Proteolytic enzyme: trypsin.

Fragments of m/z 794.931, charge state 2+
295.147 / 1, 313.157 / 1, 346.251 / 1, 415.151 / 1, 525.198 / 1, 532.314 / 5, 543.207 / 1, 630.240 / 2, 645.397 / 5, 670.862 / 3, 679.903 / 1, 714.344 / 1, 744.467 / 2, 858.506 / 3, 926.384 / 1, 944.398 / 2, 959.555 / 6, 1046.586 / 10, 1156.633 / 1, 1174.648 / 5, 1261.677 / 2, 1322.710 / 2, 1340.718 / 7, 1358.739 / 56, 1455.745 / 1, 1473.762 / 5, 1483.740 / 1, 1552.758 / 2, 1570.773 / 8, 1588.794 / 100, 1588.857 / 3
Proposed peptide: unknown